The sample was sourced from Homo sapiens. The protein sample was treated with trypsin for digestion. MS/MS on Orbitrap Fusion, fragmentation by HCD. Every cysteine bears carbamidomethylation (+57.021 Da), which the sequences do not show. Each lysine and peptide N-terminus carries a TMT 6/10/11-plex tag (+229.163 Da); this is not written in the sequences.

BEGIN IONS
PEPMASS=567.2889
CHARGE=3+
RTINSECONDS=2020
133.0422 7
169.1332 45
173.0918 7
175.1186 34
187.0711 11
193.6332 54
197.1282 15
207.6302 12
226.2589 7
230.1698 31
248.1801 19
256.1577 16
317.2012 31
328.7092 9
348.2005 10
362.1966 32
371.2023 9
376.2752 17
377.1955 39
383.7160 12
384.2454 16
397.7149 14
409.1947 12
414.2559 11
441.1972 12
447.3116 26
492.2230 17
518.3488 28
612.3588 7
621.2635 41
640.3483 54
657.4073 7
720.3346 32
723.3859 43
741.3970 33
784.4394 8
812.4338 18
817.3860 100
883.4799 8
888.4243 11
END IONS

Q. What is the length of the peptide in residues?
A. The peptide is 14 residues long.

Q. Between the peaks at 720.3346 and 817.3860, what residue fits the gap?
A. A residue mass of 97.0528, that of proline (P), matches the observed gap of 97.0514.

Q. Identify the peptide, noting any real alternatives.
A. SPPETAAPVEDMAR
Match probability: 99%
Other candidates: none in contention

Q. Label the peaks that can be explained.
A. 169.1332 [int PV-CO]; 173.0918 [int TA]; 175.1186 [y(1)]; 197.1282 [int PV]; 230.1698 [cleaved tag]; 317.2012 [b(1)]; 377.1955 [y(3)]; 409.1947 [y(7) 2+]; 414.2559 [b(2)]; 441.1972 [int PVED]; 492.2230 [y(4)]; 612.3588 [a(4)]; 621.2635 [y(5)]; 640.3483 [b(4)]; 720.3346 [y(6)]; 723.3859 [b(5)-H2O]; 741.3970 [b(5)]; 784.4394 [a(6)]; 812.4338 [b(6)]; 817.3860 [y(7)]; 883.4799 [b(7)]; 888.4243 [y(8)]